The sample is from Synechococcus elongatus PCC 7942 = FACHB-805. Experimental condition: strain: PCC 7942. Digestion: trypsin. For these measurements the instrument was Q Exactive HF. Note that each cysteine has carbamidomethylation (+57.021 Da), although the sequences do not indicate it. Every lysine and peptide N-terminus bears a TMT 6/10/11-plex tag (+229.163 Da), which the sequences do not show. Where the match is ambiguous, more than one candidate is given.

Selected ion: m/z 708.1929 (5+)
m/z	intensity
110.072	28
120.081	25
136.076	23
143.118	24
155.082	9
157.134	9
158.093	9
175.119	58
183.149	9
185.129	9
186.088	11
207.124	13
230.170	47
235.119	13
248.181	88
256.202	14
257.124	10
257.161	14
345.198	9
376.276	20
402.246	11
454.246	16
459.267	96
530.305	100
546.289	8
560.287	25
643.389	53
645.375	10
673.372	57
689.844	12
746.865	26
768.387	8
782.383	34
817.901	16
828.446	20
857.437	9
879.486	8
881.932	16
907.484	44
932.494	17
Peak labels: {"y1": 175.119, "y4": 402.246, "y5": 459.267, "y6": 530.305, "y7": 643.389, "b1": 345.198, "b3": 560.287, "b4": 673.372, "b6": 907.484, "b6^2+": 454.246, "b8^2+": 546.289, "b11^2+": 689.844, "b13^2+": 746.865, "b14^2+": 782.383, "b15^2+": 817.901, "b16^2+": 881.932, "b23^3+": 828.446, "b27^3+": 932.494, "y1-NH3": 158.093, "y2-NH3": 257.161, "a4": 645.375, "a6": 879.486, "int(PG)": 155.082, "int(IA-CO)": 157.134, "int(IA)": 185.129, "int(GGA)": 186.088, "int(PH-CO)": 207.124, "int(PH)": 235.119, "int(GGAA)": 257.124, "imm(H)": 110.072, "tag ion": 230.170}
Hits:
1) DQSIPHPSTGEGGAAQVLIRPAAPGTGVIAGGAVR (prob. 90%)
Modifications: only the fixed ones
Mass error: +6.2 ppm
Bond coverage: 17 of 34